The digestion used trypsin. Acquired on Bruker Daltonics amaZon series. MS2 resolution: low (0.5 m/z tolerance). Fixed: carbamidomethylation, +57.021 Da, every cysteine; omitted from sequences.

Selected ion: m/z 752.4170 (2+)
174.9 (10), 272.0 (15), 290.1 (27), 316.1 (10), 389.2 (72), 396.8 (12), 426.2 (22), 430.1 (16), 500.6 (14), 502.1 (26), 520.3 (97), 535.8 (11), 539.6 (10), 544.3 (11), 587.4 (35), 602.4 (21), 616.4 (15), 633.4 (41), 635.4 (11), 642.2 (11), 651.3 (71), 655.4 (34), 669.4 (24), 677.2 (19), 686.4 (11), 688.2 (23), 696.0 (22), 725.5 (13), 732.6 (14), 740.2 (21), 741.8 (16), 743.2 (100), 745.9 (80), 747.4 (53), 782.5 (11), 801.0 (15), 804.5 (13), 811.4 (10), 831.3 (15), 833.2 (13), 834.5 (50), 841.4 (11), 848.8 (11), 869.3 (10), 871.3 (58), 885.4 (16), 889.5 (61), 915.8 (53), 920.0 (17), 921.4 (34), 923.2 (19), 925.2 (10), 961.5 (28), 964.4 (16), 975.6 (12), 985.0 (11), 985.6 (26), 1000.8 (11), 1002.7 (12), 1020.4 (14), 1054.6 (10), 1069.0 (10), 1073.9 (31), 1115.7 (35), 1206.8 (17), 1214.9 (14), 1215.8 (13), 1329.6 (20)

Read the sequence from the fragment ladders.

Precursor m/z 752.4170, charge 2+, neutral mass 1502.819 Da.

From a start of water plus a proton (19.018), the y ions read from the C-terminal end:
y2 290.1: +271.1 = a mass that would fit D + R
y3 389.2: +99.1 = V
y4 520.3: +131.1 = M
y5 633.4: +113.1 = L/I
y7 889.5: +256.1 = maybe K/Q + K/Q
y8 1002.7: +113.2 = L/I
y9 1073.9: +71.2 = A
From the end of the y ladder to the whole peptide (MH+): 429.9 = an unread stretch

The b ladder begins at 1.007 (a proton) and is read from the N-terminus:
b(n) 316.1: +315.1 = a mass that would fit E + W
b(n) 502.1: +186.0 = a mass that would fit W, or A + D, or E + G, or S + V
b(n) 871.3: +369.2 = an unread stretch
b(n) 1115.7: +244.4 = a mass that would fit D + E, or F + P, or L/I + M, or M(+15.99) + P
b(n) 1329.6: +213.9 = a mass that would fit D + V, or L/I + T
Remainder from the last b ion to MH+ minus water: 156.2 = R

The complement of y 1073.9 lies 114.8 from b 316.1: D
The complement of y 290.1 lies 114.9 from b 1329.6: D

Sequence with mass gaps: {315.1}DAL{256.1}LMVDR. Each L may be isoleucine.

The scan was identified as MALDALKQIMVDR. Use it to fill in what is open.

315.1 = MAL (calculated 315.162)
256.1 = KQ (calculated 256.154)
Whole peptide: calculated 1502.795 Da, measured 1502.819.

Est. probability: 99%
What each peak is: y_2+ at 290.1; y_3+ at 389.2; y_4+ at 520.3; y_5+ at 633.4; y_7+ at 889.5; y_8+ at 1002.7; y_9+ at 1073.9; y_11++ at 651.3; b_3+ at 316.1; b_5+ at 502.1; b_8+ at 871.3; b_10+ at 1115.7; b_12+ at 1329.6; y_2-H2O+ at 272.0; y_8-NH3+ at 985.6; b_7-H2O+ at 725.5; y_1+ or a_2+ at 174.9